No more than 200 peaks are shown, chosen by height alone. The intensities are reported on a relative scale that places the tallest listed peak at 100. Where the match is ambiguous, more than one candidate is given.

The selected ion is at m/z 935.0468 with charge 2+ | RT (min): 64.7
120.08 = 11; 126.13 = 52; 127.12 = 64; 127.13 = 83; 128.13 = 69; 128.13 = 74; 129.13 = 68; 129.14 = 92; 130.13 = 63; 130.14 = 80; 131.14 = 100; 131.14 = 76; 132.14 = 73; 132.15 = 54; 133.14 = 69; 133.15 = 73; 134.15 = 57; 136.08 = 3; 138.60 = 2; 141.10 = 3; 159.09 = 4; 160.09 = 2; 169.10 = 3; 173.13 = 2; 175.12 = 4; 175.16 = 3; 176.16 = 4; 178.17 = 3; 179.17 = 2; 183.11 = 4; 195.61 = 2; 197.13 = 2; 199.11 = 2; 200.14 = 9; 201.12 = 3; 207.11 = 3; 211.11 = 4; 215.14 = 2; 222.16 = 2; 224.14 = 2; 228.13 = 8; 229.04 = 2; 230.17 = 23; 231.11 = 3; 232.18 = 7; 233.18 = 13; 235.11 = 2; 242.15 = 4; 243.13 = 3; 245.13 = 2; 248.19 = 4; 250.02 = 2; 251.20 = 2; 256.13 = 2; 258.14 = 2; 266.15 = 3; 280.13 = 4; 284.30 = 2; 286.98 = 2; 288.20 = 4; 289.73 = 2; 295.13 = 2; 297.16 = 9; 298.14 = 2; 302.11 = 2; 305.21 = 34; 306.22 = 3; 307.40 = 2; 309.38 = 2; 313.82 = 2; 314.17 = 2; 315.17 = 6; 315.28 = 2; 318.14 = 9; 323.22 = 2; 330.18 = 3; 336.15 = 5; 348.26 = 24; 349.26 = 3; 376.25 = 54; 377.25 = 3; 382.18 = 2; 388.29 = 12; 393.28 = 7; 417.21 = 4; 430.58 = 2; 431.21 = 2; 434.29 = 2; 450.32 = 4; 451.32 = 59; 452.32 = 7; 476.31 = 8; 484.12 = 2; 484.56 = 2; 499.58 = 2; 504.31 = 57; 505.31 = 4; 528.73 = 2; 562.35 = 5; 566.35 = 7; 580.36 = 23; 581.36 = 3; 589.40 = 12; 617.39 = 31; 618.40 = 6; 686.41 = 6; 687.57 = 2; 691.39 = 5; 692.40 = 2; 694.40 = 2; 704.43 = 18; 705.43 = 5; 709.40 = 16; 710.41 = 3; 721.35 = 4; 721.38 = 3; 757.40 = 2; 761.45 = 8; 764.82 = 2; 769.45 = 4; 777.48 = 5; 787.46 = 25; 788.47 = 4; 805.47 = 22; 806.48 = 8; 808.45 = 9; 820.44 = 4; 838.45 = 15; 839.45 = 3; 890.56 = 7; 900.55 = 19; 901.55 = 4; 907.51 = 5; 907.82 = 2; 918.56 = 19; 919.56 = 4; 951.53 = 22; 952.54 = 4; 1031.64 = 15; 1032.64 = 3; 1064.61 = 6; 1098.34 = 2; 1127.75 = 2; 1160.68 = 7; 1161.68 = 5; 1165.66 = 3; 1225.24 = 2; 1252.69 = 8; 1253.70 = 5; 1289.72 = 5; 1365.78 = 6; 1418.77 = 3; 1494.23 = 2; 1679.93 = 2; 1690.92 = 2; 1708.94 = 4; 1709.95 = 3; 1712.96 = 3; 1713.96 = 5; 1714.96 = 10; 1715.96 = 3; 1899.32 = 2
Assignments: y1 at 451.32, y2 at 580.36, y3 at 709.40, y4 at 838.45, y5 at 951.53, y6 at 1064.61, y7 at 1165.66, y8 at 1252.69, y9 at 1365.78, b1 at 376.25, b2 at 504.31, b3 at 617.39, b4 at 704.43, b5 at 805.47, b6 at 918.56, b7 at 1031.64, b8 at 1160.68, b9 at 1289.72, b10 at 1418.77, y1-NH3 at 434.29, y2-H2O at 562.35, y3-H2O at 691.39, y4-H2O at 820.44, b4-H2O at 686.41, b5-H2O at 787.46, b6-H2O at 900.55, a1 at 348.26, a2 at 476.31, a3 at 589.40, a5 at 777.48, a6 at 890.56, LS-CO internal at 173.13, LS-H2O internal at 183.11, TI-H2O internal at 197.13, LS internal at 201.12, TI internal at 215.14, QL internal at 242.15, LE internal at 243.13, intact tag at 305.21, tag reporter at 126.13, tag reporter at 127.12, tag reporter at 127.13, tag reporter at 128.13, tag reporter at 128.13, tag reporter at 129.13, tag reporter at 129.14, tag reporter at 130.13, tag reporter at 130.14, tag reporter at 131.14, tag reporter at 131.14, tag reporter at 132.14, tag reporter at 132.15, tag reporter at 133.14, tag reporter at 133.15, tag reporter at 134.15, intact tag+i at 306.22, a1+i at 349.26, b1+i at 377.25, y1+i at 452.32, b2+i at 505.31, y2+i at 581.36, b3+i at 618.40, y3-H2O+i at 692.40, b4+i at 705.43, y3+i at 710.41, b5-H2O+i at 788.47, b5+i at 806.48, y4+i at 839.45, b6-H2O+i at 901.55, b6+i at 919.56, y5+i at 952.54, b7+i at 1032.64, b8+i at 1161.68, y8+i at 1253.70
First choice: [TMTpro]-AQLSTILEEEK[TMTpro]
How sure: 99%
Modifications: a TMTpro tag on the N-terminus and a TMTpro tag on K11
Molecular formula: C70[13C]14H143N15[15N]4O27
Bonds covered: 10 of 10
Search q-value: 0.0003
Protein match: Focal adhesion kinase 1 (Ptk2, O35346)
Position in protein: 674-684
Organism: Rattus norvegicus

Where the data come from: The specimen is from Rattus norvegicus. Sample details: material: whole brain. The protease here was trypsin. How were the spectra acquired? On Orbitrap Fusion, using HCD.